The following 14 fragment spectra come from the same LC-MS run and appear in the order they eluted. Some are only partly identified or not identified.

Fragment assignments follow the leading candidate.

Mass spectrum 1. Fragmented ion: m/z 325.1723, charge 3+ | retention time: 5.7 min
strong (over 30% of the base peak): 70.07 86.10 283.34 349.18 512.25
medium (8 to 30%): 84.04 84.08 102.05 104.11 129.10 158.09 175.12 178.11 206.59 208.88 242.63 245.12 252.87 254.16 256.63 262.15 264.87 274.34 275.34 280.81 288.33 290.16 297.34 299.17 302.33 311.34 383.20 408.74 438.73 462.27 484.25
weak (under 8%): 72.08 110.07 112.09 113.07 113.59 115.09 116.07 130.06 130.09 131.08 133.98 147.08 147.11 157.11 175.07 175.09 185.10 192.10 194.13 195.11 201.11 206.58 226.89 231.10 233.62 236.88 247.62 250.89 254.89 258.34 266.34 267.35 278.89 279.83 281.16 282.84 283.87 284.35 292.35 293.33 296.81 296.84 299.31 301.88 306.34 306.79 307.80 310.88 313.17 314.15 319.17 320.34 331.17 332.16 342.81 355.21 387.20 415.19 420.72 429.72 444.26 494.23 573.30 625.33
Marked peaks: y1 +R 175.12, y2 +S 262.15, y3 +S 349.18, y3++ 175.09, y4 +L 462.27, y7++ +REE 438.73, b2 +PR 254.16, b3 +E 383.20, b3++ 192.10, b4 +E 512.25, b4++ 256.63, b5 +L 625.33, b5++ 313.17, y1-H2O 157.11, y1-NH3 158.09, y2-NH3 245.12, y3-H2O 331.17, y3-NH3 332.16, y4-H2O 444.26, y5-H2O 573.30, y7-H2O++ 429.72, b4-H2O 494.23, b4-H2O++ 247.62, a3 355.21, a4 484.25, precursor-H2O+++ 319.17, internal SS-CO 147.08, internal SS 175.07, internal REE 415.19, imm. P 70.07, imm. E-H2O 84.04, imm. L/I 86.10, imm. E 102.05, imm. R-NH3 112.09
Likeliest peptide: PREELSSR, very high, 99%
Mods: none
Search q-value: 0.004

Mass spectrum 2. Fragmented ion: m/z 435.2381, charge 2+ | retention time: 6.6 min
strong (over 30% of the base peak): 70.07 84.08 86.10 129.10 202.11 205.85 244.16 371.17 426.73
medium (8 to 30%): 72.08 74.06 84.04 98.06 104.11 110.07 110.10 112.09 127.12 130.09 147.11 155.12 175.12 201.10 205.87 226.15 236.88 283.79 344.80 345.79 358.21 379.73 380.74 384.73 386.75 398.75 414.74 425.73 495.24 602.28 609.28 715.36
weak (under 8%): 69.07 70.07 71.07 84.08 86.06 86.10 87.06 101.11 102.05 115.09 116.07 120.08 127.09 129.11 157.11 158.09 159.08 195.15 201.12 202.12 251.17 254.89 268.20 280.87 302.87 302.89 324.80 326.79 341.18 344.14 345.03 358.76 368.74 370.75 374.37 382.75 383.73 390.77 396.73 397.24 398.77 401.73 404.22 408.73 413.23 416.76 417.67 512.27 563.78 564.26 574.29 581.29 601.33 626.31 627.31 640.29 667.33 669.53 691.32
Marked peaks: y1 +K 147.11, y2 +P 244.16, y3 +N 358.21, y5 +ED 602.28, y6 +L 715.36, b1 +(+26)-K 155.12, b2 +L 268.20, b3 +E 397.24, b4 +D 512.27, b5 +N 626.31, y1-H2O 129.10, y1-NH3 130.09, y2-H2O 226.15, y3-NH3 341.18, b2-NH3 251.17, b4-NH3 495.24, b5-NH3 609.28, a1 127.12, precursor-NH3++ 426.73, imm. P 70.07, imm. E-H2O 84.04, imm. K-NH3 84.08, imm. L/I 86.10, imm. N 87.06, imm. K 101.11, imm. E 102.05
Likeliest peptide: (+26)-KLEDNPK, high, 85%
Mods: an acetaldehyde adduct on the N-terminus
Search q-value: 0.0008
Source protein: Elongation factor 1-alpha 2 (Eef1a2, P62631)

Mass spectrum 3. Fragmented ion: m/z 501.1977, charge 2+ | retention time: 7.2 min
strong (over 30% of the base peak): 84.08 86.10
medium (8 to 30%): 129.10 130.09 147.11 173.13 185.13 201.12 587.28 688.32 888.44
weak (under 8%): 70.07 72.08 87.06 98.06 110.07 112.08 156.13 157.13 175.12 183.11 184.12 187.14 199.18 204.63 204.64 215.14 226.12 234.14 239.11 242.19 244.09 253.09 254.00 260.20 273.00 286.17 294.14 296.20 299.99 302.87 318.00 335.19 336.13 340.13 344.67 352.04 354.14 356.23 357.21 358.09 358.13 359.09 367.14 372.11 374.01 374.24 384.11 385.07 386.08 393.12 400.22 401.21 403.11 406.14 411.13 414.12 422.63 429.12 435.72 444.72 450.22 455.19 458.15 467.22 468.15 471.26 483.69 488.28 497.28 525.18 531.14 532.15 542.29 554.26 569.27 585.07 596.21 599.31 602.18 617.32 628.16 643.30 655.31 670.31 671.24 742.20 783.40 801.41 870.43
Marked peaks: y1 +K 147.11, y2 +I 260.20, y3 +N 374.24, y4 +N 488.28, b2 +LA 185.13, b5 +M(ox)E(fe)N 628.16, b6 +N 742.20, y1-H2O 129.10, y1-NH3 130.09, y2-H2O 242.19, y3-H2O 356.23, y3-NH3 357.21, y4-NH3 471.26, a2 157.13, imm. K-NH3 84.08, imm. L/I 86.10, imm. N 87.06
Likeliest peptide: LAM(ox)ENNIK + an iron(III) ion in place of three protons (+52.911 Da) (site open), low, 60%

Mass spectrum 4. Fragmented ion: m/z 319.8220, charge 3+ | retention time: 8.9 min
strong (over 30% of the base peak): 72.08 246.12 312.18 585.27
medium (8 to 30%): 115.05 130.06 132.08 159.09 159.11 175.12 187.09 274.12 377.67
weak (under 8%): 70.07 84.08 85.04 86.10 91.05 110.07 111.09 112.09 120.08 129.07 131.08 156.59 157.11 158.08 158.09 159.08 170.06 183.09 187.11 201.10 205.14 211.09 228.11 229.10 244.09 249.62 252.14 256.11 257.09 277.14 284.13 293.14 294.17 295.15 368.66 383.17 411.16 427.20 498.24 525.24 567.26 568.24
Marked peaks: y1 +R 175.12, y2 +H 312.18, y2++ 156.59, y3 +D 427.20, y4 +A 498.24, y4++ 249.62, y5 +S 585.27, y5++ 293.14, b2 +VS 187.11, y1-H2O 157.11, y1-NH3 158.09, y2-H2O 294.17, y2-NH3 295.15, y5-H2O 567.26, y5-NH3 568.24, y5-H2O++ 284.13, y6-NH3++ 377.67, b7-H2O++ 383.17, a2 159.11, internal SA-CO 131.08, internal SA 159.08, internal SW-CO 246.12, internal SW-H2O 256.11, internal SW 274.12, internal SADH 411.16, imm. V 72.08, imm. H 110.07, imm. R-NH3 112.09, imm. W 159.09
Likeliest peptide: VSWSADHR, very high, 99%
Mods: none
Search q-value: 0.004
Source protein: Lipoamide acyltransferase component of branched-chain alpha-keto acid dehydrogenase complex, mitochondrial (Dbt, P53395)

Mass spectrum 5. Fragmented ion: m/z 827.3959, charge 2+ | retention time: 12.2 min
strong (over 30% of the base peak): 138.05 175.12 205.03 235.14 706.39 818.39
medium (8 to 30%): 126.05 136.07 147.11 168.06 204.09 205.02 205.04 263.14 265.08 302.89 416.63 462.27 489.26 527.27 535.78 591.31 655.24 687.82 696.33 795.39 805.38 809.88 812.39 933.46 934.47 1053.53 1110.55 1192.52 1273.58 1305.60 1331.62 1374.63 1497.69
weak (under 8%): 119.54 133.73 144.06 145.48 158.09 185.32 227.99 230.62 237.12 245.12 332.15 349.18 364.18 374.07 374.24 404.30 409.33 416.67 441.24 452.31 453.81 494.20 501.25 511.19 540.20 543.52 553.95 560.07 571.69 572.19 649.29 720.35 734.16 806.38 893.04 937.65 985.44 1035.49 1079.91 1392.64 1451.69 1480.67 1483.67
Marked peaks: y1 +R 175.12, y3 +SS 349.18, y4 +L 462.27, y5 +E 591.31, y6 +E 720.35, y9++ +PPR 535.78, y12++ +TM(diox)G 696.33, b2 +VY 263.14, b3 +T 364.18, b10 1192.52, b11 +L 1305.60, b12 +S 1392.64, y1-NH3 158.09, y2-NH3 245.12, y3-NH3 332.15, y9-NH3 1053.53, y9-NH3++ 527.27, y10-NH3 1110.55, y11-NH3 1273.58, b12-H2O 1374.63, b12-H2O++ 687.82, a2 235.14, precursor-H2O++ 818.39, imm. Y 136.07
Likeliest peptide: VYTM(diox)GPPREELSSR, high, 90%
Mods: dioxidation on M4
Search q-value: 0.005

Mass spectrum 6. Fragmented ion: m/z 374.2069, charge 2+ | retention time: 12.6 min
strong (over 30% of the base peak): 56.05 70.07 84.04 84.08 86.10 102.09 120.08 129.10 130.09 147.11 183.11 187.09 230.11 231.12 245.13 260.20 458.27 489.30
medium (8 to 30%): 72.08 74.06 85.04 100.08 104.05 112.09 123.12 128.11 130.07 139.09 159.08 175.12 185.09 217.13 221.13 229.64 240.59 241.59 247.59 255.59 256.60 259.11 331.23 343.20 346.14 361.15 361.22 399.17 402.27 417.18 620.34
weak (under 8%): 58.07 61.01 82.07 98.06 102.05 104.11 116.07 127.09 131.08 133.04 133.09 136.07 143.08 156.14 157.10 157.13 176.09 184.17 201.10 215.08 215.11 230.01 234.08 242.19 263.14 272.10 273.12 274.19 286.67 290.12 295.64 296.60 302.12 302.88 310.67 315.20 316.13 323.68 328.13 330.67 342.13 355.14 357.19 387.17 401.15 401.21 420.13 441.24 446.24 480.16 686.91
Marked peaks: y1 +K 147.11, y2 +L 260.20, y3 +A 331.23, y4 +A 402.27, y5 +S 489.30, y6 +M 620.34, y6++ 310.67, b2 +(+26)-TM 259.11, b3 +S 346.14, b4 +A 417.18, y1-H2O 129.10, y1-NH3 130.09, y2-H2O 242.19, b3-H2O 328.13, b4-H2O 399.17, a1 100.08, a2 231.12, internal SAA 230.11, internal MSA-H2O 272.10, internal MSA 290.12, internal SAAL 343.20, internal MSAA 361.15, imm. T 74.06, imm. K-NH3 84.08, imm. L/I 86.10, imm. M 104.05
Likeliest peptide: (+26)-TMSAALK, high, 90%
Mods: an acetaldehyde adduct on the N-terminus
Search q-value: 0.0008
Source protein: Lipoamide acyltransferase component of branched-chain alpha-keto acid dehydrogenase complex, mitochondrial (Dbt, P53395)

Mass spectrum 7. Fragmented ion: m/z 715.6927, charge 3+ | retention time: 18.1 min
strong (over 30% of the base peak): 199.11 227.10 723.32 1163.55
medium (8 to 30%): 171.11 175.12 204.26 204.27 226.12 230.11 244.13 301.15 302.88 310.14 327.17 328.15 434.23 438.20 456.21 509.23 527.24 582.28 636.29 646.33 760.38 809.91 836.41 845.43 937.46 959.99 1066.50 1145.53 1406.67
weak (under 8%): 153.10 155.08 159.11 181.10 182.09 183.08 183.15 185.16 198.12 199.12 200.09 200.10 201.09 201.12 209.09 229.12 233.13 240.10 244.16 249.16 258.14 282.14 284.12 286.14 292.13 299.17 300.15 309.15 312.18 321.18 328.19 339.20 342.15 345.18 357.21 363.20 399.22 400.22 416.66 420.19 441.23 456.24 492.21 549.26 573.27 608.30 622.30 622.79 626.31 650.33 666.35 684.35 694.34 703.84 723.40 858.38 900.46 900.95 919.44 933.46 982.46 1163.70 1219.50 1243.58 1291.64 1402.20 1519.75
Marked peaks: y1 +R 175.12, y3 +ST 363.20, y4 +A 434.23, y5 +D 549.26, y6 +S 636.29, y7 +S 723.32, y8 +L 836.41, y9 +T 937.46, y10 +E 1066.50, y11 +P 1163.55, y11++ 582.28, y12 +K 1291.64, y12++ 646.33, y13 +D 1406.67, y13++ 703.84, y14 +L 1519.75, y14++ 760.38, y15++ +V 809.91, y16++ +A 845.43, y18++ +TQ 959.99, b2 +(+26)-EA 227.10, b3 +T 328.15, b4 +Q 456.21, b5 +A 527.24, b6 +V 626.31, y9-H2O 919.44, y11-H2O 1145.53, y11-H2O++ 573.27, y17-H2O++ 900.46, y17-NH3++ 900.95, b2-H2O 209.09, b3-H2O 310.14, b4-H2O 438.20, b5-H2O 509.23, b6-H2O 608.30, a2 199.11, a3 300.15, internal AV 171.11, internal QA 200.10, internal LS 201.12, internal LD 229.12, internal TQ 230.11, internal DK 244.13, internal QAV 299.17, internal ATQ 301.15, internal VLD 328.19, internal LDK 357.21, internal AVLD 399.22, internal TQAV 400.22, internal PETL 441.23
Likeliest peptide: (+26)-EATQAVLDKPETLSSDASTR, high, 90%
Mods: an acetaldehyde adduct on the N-terminus
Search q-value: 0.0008
Source protein: Very long-chain specific acyl-CoA dehydrogenase, mitochondrial (Acadvl, P50544)

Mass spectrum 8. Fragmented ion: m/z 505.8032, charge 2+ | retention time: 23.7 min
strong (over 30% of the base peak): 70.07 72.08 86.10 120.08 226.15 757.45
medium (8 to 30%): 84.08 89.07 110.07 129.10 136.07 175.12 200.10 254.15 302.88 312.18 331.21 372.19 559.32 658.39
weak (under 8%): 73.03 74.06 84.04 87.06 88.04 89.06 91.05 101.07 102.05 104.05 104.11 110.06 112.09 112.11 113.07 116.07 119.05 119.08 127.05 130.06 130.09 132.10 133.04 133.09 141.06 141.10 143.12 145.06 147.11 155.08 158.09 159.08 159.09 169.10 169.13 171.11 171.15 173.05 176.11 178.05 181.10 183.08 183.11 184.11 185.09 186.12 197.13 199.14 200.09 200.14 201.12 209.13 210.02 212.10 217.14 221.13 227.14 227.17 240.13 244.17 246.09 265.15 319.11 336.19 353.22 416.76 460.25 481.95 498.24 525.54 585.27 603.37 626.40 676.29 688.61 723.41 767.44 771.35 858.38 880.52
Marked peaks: y1 +R 175.12, y3 +GV 331.21, y4 +E 460.25, y5 +V 559.32, y6 +V 658.39, y7 +V 757.45, b1 +(+26)-N 141.06, b2 +I 254.15, b3 +V 353.22, y1-NH3 158.09, b3-NH3 336.19, a1 113.07, a2 226.15, internal VV-CO 171.15, internal VV 199.14, imm. V 72.08, imm. E-H2O 84.04, imm. L/I 86.10, imm. N 87.06, imm. E 102.05, imm. R-NH3 112.09
Likeliest peptide: (+26)-NIVVVEGVR, high, 85%
Mods: an acetaldehyde adduct on the N-terminus
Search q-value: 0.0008
Source protein: Trifunctional enzyme subunit beta, mitochondrial (Hadhb, Q99JY0)

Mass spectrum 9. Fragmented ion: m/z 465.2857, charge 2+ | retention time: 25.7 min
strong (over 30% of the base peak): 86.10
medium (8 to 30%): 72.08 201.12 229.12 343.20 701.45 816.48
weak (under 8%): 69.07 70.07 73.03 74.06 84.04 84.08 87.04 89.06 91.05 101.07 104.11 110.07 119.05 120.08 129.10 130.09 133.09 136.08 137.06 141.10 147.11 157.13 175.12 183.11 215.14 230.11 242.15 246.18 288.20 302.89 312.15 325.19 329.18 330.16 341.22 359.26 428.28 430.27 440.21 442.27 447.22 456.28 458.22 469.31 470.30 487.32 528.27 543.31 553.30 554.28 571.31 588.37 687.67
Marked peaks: y1 +K 147.11, y2 +V 246.18, y3 +L 359.26, y4 +Q 487.32, y5 +T 588.37, y6 +L 701.45, y7 +D 816.48, b2 +ID 229.12, b5 +LTQ 571.31, y1-H2O 129.10, y1-NH3 130.09, y4-H2O 469.31, y4-NH3 470.30, b5-H2O 553.30, b5-NH3 554.28, a2 201.12, a5 543.31, precursor-H2O++ 456.28, internal LT 215.14, internal TQ 230.11, internal QL 242.15, internal DLT-H2O 312.15, internal LTQ-H2O 325.19, internal DLT 330.16, internal QLV 341.22, internal LTQ 343.20, internal TQLV 442.27, internal DLTQ 458.22, imm. V 72.08, imm. T 74.06, imm. Q-NH3 84.04, imm. K-NH3 84.08, imm. L/I 86.10, imm. Q 101.07
Likeliest peptide: IDLTQLVK, very high, 99%
Mods: none
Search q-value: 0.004
Source protein: Lipoamide acyltransferase component of branched-chain alpha-keto acid dehydrogenase complex, mitochondrial (Dbt, P53395)

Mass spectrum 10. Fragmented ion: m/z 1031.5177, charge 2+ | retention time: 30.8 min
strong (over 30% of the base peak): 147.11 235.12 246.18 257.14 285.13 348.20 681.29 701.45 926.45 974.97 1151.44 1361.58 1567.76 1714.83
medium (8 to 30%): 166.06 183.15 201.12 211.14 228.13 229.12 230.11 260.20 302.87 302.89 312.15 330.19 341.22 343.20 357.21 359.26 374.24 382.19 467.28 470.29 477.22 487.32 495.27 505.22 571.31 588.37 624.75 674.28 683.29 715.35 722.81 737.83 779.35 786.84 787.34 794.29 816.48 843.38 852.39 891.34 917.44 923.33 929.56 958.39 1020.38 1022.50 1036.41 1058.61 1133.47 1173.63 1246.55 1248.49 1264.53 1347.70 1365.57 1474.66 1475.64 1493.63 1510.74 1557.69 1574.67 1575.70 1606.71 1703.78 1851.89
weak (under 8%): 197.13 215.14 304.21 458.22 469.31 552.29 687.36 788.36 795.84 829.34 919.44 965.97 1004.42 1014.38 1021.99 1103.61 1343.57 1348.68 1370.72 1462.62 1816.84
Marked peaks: y1 +K 147.11, y2 +V 246.18, y3 +L 359.26, y4 +Q 487.32, y5 +T 588.37, y6 +L 701.45, y7 +D 816.48, y8 +I 929.56, y9 +E 1058.61, y10 +D 1173.63, y12 +YC(pam) 1510.74, y13 +G 1567.76, y14 +F 1714.83, y15 +H 1851.89, y15++ 926.45, y16++ +P 974.97, b2 +IP 211.14, b3 +H 348.20, b4 +F 495.27, b5 +G 552.29, b6 +Y 715.35, b8 +C(pam)D 1004.42, b9 +E 1133.47, b10 +I 1246.55, b11 +D 1361.58, b11++ 681.29, b12 +L 1474.66, b12++ 737.83, b13 +T 1575.70, b13++ 788.36, b14 +Q 1703.78, b14++ 852.39, b15 +L 1816.84, y4-H2O 469.31, y4-NH3 470.29, y15-H2O++ 917.44, y16-H2O++ 965.97, b3-H2O 330.19, b11-H2O 1343.57, b13-H2O 1557.69, b13-H2O++ 779.35, b14-H2O++ 843.38, a2 183.15, a4 467.28, a6 687.36, internal LT-H2O 197.13, internal ID-CO 201.12, internal LT 215.14, internal ID 229.12, internal TQ 230.11, internal PH 235.12, internal HF-CO 257.14, internal HF 285.13, internal QLV 341.22, internal LTQ 343.20, internal PHF 382.19, internal DLTQ 458.22, internal HFGY 505.22
Likeliest peptide: IPHFGYC(pam)DEIDLTQLVK, high, 90%
Mods: propionamide on C7
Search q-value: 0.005
Source protein: Lipoamide acyltransferase component of branched-chain alpha-keto acid dehydrogenase complex, mitochondrial (Dbt, P53395)

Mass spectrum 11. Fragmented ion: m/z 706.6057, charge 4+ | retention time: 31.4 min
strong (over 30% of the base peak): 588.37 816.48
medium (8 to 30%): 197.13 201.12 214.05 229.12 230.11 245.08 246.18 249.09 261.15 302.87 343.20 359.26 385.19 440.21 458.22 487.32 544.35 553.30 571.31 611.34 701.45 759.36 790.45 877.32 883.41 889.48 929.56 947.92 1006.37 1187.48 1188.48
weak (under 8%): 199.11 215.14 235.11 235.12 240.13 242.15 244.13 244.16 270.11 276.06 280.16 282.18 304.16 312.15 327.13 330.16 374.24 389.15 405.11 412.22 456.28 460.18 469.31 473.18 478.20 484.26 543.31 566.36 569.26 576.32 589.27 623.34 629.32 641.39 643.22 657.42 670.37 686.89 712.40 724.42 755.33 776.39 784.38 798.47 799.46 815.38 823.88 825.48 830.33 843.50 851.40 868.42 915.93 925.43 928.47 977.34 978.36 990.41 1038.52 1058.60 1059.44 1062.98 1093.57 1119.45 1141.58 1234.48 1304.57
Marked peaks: y2 +VK 246.18, y3 +L 359.26, y4 +Q 487.32, y4++ 244.16, y5 +T 588.37, y6 +L 701.45, y7 +D 816.48, y8 +I 929.56, y9 +E 1058.60, b2 +TM(ox) 249.09, b5 +SAA 478.20, b7 +LK(cam) 776.39, b8 +I 889.48, b15++ 883.41, b15+++ 589.27, b16++ +E 947.92, y4-H2O 469.31, y7-H2O 798.47, y7-NH3 799.46, y8-H2O++ 456.28, b4-H2O 389.15, b5-H2O 460.18, b7-NH3 759.36, b8-CH4SO 825.48, b10-H2O++ 553.30, internal SAA 230.11, internal DLT-H2O 312.15, internal DLT 330.16, internal LTQ 343.20, internal C(cam)DE 405.11, internal DLTQ 458.22
Likeliest peptide: TM(ox)SAALK(cam)IPHFGYC(cam)DEIDLTQLVK, moderate, 70%

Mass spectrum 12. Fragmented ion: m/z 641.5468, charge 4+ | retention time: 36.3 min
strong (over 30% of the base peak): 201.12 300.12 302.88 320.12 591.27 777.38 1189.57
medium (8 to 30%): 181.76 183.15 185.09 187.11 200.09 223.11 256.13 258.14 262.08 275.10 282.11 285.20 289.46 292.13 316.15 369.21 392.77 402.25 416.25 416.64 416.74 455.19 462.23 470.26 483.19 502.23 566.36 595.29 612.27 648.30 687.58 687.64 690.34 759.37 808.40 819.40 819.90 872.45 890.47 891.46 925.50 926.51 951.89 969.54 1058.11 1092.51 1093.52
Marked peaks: y3 +WEK 462.23, y4 +E 591.27, y5 +V 690.34, y6 +S 777.38, y7 +I 890.47, y9 +SD 1092.51, y10 +P 1189.57, y10++ 595.29, b2 +SV 187.11, b6 648.30, y2-H2O 258.14, y3-NH3++ 223.11, y6-H2O 759.37, y7-H2O 872.45, b3-H2O 256.13, b4-H2O 369.21, b5-H2O 470.26, internal PSD-H2O 282.11, internal PSD 300.12, internal SDI 316.15, internal N(deam)GF 320.12, internal N(deam)GFY 483.19, internal SVEW 502.23, y9 iso1 1093.52
Likeliest peptide: SVSLTC(cam)MIN(deam)GFYPSDISVEWEK, high, 90%
Mods: carbamidomethylation on C6 and deamidation on N9

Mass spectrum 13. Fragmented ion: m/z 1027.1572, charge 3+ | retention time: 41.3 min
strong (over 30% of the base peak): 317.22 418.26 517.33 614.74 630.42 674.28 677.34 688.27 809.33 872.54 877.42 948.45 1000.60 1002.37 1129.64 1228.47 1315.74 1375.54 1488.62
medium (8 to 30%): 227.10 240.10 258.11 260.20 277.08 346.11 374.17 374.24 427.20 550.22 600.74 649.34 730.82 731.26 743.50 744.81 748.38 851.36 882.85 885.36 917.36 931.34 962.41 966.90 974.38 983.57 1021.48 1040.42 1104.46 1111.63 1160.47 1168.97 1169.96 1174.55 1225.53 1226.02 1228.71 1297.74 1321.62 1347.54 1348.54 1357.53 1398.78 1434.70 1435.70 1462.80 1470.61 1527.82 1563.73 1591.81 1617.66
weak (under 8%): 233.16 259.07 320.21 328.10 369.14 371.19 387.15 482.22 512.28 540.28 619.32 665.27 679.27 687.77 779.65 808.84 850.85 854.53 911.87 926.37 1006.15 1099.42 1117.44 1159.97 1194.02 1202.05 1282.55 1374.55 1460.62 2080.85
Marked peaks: y2 +IK 260.20, y3 +G 317.22, y4 +T 418.26, y5 +V 517.33, y6 +L 630.42, y7 +I 743.50, y8 +E 872.54, y9 +Q 1000.60, y10 +E 1129.64, y11 +V 1228.71, y12 +S 1315.74, b19++ 1104.46, b21++ +EI 1225.53, y8-H2O 854.53, y9-NH3 983.57, y10-H2O 1111.63, y12-H2O 1297.74, b4-NH3 427.20, b5-NH3 540.28, b6-NH3 677.34, b7-NH3 748.38, b14-NH3++ 808.84, b20-NH3++ 1160.47, precursor-NH3+++ 1021.48, internal PE 227.10, internal EQ-H2O 240.10, internal EQ 258.11, internal EQE-H2O 369.14, internal QEI 371.19, internal PEF 374.17, internal EQE 387.15, b21++ iso1 1226.02
Likeliest peptide: QFAPIHAEAPEFIEMSVEQEILVTGIK + an iron(III) ion in place of three protons (+52.911 Da) (site open), low, 40%

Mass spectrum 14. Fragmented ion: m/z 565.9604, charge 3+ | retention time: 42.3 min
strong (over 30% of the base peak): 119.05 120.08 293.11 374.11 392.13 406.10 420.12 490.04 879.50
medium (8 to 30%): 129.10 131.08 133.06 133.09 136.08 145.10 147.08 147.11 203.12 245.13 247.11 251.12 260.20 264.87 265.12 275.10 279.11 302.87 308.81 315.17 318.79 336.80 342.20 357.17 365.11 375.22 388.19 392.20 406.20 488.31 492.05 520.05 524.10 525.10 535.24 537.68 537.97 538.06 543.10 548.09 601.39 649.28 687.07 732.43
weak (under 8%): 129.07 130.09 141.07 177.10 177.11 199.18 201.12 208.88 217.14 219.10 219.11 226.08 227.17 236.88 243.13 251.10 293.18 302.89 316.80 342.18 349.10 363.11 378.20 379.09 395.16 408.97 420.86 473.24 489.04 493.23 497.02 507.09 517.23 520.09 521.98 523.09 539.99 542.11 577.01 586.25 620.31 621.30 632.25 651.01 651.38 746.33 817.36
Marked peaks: y1 +K 147.11, y2 +L 260.20, y3 +D 375.22, y4 +L 488.31, y5 +L 601.39, y6 +M 732.43, y7 +F 879.50, b2 +(ac)-SY 293.11, b3 +L 406.20, b4 +E 535.24, b5 +N 649.28, b6 +P 746.33, b7 +A 817.36, y1-H2O 129.10, y1-NH3 130.09, b2-H2O 275.10, b3-H2O 388.19, b4-H2O 517.23, b5-NH3 632.25, a2 265.12, a3 378.20, internal LLD 342.20, internal LEN 357.17, internal FML 392.20, internal MLLD 473.24, imm. F 120.08, imm. Y 136.08
Likeliest peptide: (ac)-SYLENPAFMLLDLK, high, 85%
Mods: acetylation on the N-terminus
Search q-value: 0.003
Source protein: Lipoamide acyltransferase component of branched-chain alpha-keto acid dehydrogenase complex, mitochondrial (Dbt, P53395)

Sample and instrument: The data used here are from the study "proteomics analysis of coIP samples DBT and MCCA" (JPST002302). The sample was taken from Mus musculus. Sample details: genotype: wild type; treatment: anti-DBT antibody pull-down. Cleavage enzyme: trypsin. The instrument in this experiment was Q Exactive; ions were fragmented by HCD.